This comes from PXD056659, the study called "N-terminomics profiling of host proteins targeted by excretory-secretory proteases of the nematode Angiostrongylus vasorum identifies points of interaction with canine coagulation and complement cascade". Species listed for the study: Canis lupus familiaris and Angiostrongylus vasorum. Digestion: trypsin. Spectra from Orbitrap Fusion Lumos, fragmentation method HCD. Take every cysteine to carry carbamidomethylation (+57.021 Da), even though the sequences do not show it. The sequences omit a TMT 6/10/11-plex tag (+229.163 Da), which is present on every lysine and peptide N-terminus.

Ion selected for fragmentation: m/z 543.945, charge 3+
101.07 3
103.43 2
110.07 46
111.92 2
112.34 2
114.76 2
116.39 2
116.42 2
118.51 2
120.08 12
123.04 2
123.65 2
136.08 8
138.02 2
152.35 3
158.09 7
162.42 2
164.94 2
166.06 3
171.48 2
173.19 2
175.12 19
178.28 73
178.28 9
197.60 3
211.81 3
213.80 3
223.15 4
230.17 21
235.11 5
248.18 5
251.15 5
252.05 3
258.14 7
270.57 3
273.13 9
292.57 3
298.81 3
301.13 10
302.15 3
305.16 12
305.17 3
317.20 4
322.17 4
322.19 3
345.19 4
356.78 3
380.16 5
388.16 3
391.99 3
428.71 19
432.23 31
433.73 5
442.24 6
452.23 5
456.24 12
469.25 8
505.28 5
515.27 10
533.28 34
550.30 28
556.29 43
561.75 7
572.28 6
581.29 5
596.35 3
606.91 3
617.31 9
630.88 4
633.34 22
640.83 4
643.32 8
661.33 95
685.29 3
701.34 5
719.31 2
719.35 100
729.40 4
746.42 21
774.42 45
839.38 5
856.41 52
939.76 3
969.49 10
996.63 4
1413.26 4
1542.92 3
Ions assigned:
y5: 719.35
b4: 661.33
y6: 856.41
Imm-H: 110.07
b5: 774.42
y4: 556.29
b3: 533.28
b2: 432.23
a4: 633.34
tag ion: 230.17
a5: 746.42
y6^2+: 428.71
y1: 175.12
Imm-F: 120.08
y2-17: 305.16
b6^2+: 456.24
int(HY): 301.13
y7: 969.49
b3-18: 515.27
int(HY-28): 273.13
y3: 469.25
b4-18: 643.32
Imm-Y: 136.08
y1-17: 158.09
b8-18^2+: 572.28
y3-17: 452.23
y6-17: 839.38
y5-18: 701.34
int(SF): 235.11
int(LH): 251.15
b8^2+: 581.29
a3: 505.28
b1: 317.20
int(LH-28): 223.15
Imm-Q: 101.07
int(HYS): 388.16
y2: 322.19
Top candidate: SDTQLHYSFFR (99%)
Mods: only the fixed ones | Calculated mass: 1628.8150 Da | Intensity explained: 73% | Backbone bonds with an ion: 10 of 10 | Protein match: Fc receptor like 2 (LOC490399, A0A8C0YZN7) | Position in protein: 180-190 | Stretches of unproven order: none